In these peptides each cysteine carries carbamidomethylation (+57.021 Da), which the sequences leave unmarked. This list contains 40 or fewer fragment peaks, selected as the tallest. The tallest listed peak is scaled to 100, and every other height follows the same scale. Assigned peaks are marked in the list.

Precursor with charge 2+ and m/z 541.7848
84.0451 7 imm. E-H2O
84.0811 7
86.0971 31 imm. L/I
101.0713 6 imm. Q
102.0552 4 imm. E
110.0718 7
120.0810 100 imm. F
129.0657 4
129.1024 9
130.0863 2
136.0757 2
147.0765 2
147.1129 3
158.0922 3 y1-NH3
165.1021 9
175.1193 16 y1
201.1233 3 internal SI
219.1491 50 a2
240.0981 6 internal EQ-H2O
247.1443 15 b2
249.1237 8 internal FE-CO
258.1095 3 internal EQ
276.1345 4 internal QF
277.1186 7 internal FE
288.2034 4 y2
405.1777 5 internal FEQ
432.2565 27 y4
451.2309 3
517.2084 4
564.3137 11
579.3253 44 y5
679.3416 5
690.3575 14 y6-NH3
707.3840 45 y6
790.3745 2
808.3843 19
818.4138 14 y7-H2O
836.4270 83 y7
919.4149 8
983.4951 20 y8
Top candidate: VFEQFGSIR, probability 99%
Formula: C50H75N13O14; Error: -0.6 ppm; Intensity explained: 84%; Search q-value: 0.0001; Protein: Heterogeneous nuclear ribonucleoprotein l (Hnrnp l), putative (C4QB35); Species: Schistosoma mansoni

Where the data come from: The material is from Schistosoma mansoni. Conditions of this sample: material: esophageal fragment; time: adult, 45 days after mouse infection. Protease: trypsin.